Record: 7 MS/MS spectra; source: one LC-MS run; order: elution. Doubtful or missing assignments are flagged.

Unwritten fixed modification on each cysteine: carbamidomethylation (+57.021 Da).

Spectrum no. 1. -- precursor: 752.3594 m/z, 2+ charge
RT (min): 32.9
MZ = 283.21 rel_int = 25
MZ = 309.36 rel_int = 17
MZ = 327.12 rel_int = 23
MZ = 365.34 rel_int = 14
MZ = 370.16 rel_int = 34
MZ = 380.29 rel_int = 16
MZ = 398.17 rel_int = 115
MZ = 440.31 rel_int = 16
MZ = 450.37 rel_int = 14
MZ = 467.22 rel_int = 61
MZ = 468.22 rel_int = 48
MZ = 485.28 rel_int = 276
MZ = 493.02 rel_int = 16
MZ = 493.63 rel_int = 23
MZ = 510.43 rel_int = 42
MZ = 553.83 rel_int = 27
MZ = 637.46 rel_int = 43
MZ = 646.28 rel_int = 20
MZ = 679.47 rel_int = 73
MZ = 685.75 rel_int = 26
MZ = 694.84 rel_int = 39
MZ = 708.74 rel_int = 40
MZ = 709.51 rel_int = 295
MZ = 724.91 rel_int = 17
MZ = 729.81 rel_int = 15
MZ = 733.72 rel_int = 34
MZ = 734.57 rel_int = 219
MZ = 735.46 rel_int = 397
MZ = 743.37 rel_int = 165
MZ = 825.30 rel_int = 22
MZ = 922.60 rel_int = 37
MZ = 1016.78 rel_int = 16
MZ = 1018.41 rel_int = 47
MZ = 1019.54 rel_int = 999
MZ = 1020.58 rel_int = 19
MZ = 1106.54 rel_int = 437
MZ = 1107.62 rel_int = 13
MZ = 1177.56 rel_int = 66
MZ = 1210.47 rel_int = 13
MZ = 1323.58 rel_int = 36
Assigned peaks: 1019.54 -> y10, 1106.54 -> y11, 485.28 -> b5, 743.37 -> prec-H2O++, 398.17 -> b4, 679.47 -> y6, 1177.56 -> y12, 467.22 -> b5-H2O, 637.46 -> y13-H2O++, 510.43 -> y10++, 694.84 -> y14++, 922.60 -> y9, 1323.58 -> b14, 370.16 -> a4, 553.83 -> y11++, 327.12 -> b3, 825.30 -> b9, 1020.58 -> y10 isotope, 365.34 -> y3, 1107.62 -> y11 isotope, 1210.47 -> b13
Match: DPNASPGDAGEQAIR[Label:13C(6)] (99%)
Theoretical neutral mass: 1502.7057 Da
Neutral mass: 1502.704 Da

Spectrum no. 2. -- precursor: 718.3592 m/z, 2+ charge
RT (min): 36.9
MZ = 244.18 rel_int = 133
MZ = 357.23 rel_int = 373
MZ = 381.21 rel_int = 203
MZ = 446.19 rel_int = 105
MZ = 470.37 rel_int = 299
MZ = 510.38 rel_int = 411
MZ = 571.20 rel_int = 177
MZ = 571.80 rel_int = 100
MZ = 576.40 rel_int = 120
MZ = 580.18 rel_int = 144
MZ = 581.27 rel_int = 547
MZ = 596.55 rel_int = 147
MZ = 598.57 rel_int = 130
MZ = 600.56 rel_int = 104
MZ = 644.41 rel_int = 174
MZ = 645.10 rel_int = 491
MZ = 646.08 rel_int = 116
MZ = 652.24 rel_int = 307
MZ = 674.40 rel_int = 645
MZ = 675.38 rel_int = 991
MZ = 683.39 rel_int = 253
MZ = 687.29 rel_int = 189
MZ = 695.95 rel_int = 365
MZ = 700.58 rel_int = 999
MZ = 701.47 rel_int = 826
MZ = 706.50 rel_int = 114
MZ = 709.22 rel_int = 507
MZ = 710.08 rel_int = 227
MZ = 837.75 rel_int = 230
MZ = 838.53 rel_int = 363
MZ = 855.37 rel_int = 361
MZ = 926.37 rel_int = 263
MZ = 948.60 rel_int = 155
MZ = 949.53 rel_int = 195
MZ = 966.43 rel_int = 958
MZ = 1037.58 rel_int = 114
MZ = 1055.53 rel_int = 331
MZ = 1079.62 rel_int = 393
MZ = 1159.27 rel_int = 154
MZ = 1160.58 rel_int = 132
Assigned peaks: 966.43 -> y9, 581.27 -> y5, 709.22 -> prec-H2O++, 510.38 -> y4, 1079.62 -> y10, 357.23 -> b3, 838.53 -> y8, 855.37 -> b8, 1055.53 -> b10, 652.24 -> y6, 470.37 -> b4, 926.37 -> b9, 381.21 -> y3, 949.53 -> y9-NH3, 580.18 -> b5-H2O, 244.18 -> b2, 598.57 -> b5, 1037.58 -> b10-H2O
Match: DQLIQDAAAENNK[Label:13C(6)] (99%)
Theoretical neutral mass: 1434.7046 Da
Neutral mass: 1434.704 Da

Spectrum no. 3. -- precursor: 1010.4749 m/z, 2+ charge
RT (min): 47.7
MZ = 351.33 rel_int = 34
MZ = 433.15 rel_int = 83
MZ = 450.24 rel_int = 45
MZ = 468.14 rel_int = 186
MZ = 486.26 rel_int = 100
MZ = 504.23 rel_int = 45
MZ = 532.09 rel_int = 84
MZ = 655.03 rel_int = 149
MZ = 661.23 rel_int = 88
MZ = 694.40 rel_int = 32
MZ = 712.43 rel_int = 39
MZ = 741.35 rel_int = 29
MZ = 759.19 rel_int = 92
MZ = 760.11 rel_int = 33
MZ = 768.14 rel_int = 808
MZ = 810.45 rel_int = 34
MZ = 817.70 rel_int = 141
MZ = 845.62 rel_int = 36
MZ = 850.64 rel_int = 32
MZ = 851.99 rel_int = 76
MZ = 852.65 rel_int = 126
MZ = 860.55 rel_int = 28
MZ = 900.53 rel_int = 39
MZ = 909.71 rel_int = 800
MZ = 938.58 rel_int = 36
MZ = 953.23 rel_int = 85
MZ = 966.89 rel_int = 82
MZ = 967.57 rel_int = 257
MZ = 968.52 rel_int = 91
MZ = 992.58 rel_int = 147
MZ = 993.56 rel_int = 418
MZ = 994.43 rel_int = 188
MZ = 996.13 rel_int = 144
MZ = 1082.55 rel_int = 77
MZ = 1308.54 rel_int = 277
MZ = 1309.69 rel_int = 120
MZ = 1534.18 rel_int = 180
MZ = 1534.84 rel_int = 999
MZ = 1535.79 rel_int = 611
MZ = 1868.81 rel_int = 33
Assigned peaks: 1534.84 -> y14, 768.14 -> y14++, 909.71 -> y17++, 1535.79 -> y14 isotope, 1308.54 -> y12, 967.57 -> a10, 468.14 -> b5-H2O, 655.03 -> y12++, 817.70 -> y15++, 1309.69 -> y12 isotope, 486.26 -> b5, 759.19 -> y14-H2O++, 953.23 -> y18++, 851.99 -> y16-H2O++, 504.23 -> y9-H2O++, 900.53 -> y17-H2O++, 712.43 -> b7, 810.45 -> y7, 694.40 -> b7-H2O
Match: DSPSVPEPEGSQSNDELVK[Label:13C(6)] (99%)
Theoretical neutral mass: 2018.9376 Da
Neutral mass: 2018.935 Da

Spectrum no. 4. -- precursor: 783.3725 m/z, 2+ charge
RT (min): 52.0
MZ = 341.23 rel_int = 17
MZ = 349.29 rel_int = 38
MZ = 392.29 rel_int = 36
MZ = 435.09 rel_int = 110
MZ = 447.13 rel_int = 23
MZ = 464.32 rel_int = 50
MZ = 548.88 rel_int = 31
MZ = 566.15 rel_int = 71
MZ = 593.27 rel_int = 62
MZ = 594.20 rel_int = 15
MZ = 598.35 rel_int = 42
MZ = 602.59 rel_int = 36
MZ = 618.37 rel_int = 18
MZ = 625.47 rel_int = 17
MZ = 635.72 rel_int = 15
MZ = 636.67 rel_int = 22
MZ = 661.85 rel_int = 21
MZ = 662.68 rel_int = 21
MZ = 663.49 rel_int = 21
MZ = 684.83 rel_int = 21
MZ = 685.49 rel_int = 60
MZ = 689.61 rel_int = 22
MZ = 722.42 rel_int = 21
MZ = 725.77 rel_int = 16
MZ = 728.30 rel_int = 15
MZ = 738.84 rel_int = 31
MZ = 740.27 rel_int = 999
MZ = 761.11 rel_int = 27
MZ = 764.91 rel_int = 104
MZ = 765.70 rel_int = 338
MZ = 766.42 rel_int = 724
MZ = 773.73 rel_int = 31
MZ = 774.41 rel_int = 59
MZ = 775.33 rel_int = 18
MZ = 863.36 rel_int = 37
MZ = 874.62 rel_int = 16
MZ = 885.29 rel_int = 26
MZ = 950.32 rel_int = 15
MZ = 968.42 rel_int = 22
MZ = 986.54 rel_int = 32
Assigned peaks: 435.09 -> y8-NH3++, 685.49 -> y6, 774.41 -> prec-H2O++, 598.35 -> y5, 863.36 -> b8-H2O, 986.54 -> y9
Match: DYSTLTSLSSQDSR[Label:13C(6)] (70%); else something unlisted (30%)
Neutral mass: 1564.730 Da

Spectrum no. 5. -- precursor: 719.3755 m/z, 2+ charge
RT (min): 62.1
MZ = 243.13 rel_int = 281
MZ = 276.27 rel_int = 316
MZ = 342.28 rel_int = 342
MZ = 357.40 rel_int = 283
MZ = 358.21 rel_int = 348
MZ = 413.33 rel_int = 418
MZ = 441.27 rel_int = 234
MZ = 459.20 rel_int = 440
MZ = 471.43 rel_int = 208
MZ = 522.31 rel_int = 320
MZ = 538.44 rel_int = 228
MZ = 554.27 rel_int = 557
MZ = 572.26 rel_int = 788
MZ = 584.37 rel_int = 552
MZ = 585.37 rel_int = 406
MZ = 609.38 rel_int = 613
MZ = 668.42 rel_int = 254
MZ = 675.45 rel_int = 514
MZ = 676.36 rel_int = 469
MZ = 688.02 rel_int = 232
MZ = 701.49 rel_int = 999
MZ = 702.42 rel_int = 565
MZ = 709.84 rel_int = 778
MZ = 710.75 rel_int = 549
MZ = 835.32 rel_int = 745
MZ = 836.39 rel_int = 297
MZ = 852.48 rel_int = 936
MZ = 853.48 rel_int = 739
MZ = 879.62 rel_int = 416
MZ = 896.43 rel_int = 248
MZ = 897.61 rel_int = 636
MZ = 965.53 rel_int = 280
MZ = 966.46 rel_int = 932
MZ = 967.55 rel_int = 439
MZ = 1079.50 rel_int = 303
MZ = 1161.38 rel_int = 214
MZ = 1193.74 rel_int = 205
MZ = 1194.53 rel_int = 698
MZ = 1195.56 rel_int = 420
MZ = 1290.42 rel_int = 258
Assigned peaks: -
Match: unidentified
Neutral mass: 1436.736 Da

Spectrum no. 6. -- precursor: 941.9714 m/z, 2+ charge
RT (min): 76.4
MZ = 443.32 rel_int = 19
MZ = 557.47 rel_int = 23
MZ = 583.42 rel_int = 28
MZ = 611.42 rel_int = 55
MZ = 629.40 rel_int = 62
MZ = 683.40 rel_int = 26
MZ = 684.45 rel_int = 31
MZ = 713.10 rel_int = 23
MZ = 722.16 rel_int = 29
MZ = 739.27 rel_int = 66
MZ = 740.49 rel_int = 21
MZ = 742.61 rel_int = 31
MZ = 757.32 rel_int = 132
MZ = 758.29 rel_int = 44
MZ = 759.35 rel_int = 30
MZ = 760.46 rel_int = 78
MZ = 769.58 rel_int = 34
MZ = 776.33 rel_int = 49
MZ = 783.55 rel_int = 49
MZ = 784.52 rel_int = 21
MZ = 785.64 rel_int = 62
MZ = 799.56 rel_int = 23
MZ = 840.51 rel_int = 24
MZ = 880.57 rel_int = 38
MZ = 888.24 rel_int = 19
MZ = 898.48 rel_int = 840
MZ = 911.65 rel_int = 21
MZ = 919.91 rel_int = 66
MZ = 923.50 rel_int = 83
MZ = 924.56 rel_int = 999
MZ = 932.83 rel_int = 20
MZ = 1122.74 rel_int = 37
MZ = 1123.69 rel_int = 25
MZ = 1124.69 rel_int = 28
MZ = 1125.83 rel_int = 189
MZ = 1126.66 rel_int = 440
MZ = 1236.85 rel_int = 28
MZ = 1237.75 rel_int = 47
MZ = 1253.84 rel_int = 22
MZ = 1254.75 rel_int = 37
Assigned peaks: 1126.66 -> y10, 757.32 -> b7, 629.40 -> b6, 611.42 -> b6-H2O, 1237.75 -> y11-NH3, 758.29 -> b7 isotope, 1254.75 -> y11, 742.61 -> y6, 684.45 -> y12++, 1124.69 -> b11-NH3, 840.51 -> y7-NH3, 799.56 -> y14++, 911.65 -> b9
Match: GDLETLQPGDDVEFTIK[Label:13C(6)] (90%)
Theoretical neutral mass: 1881.9303 Da
Neutral mass: 1881.928 Da

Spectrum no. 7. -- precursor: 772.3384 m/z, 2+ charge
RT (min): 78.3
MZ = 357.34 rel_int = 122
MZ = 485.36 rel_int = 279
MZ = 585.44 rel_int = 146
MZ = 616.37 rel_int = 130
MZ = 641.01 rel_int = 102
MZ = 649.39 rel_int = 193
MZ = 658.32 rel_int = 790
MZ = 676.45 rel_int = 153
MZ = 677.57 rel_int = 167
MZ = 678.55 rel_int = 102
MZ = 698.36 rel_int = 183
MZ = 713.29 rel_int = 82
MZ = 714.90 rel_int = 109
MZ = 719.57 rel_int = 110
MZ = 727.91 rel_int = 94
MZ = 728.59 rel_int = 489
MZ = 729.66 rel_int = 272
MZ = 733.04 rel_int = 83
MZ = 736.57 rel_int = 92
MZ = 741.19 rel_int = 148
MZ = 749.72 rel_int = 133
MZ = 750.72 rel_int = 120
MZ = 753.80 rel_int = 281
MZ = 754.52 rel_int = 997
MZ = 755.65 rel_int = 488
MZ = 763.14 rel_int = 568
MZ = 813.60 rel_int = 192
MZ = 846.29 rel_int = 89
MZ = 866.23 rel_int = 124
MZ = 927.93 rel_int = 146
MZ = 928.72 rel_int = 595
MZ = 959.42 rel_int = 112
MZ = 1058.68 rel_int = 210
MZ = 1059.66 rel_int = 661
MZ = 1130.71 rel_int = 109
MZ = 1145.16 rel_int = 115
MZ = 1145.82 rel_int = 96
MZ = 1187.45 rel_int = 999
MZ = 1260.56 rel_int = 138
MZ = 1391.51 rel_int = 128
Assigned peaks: 1187.45 -> y11, 658.32 -> y12++, 1059.66 -> y9, 928.72 -> y8, 763.14 -> prec-H2O++, 485.36 -> b5, 813.60 -> y7, 698.36 -> y6, 585.44 -> y5, 1260.56 -> b12, 616.37 -> b6, 1391.51 -> b13, 357.34 -> b3, 959.42 -> b9, 1130.71 -> y10, 714.90 -> y13++, 846.29 -> b8, 713.29 -> b7-H2O
Match: DLQGAMDDLDADMK[Label:13C(6)] (99%)
Theoretical neutral mass: 1542.6637 Da
Neutral mass: 1542.662 Da

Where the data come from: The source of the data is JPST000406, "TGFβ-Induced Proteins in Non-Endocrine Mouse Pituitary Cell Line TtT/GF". The origin of the sample is Mus musculus. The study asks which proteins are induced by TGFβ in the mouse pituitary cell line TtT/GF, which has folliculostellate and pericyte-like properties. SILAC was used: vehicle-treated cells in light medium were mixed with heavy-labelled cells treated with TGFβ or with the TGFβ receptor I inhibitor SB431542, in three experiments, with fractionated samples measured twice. Recorded for this sample: strain: TtT/GF; material: cultured cells; silac mix: vehicle (light) and SB431542 TGFβ receptor I inhibitor (heavy); fraction: fraction 1. For digestion, trypsin was used. Instrument of acquisition: LTQ Orbitrap. Fragment m/z values are accurate only to about 0.5.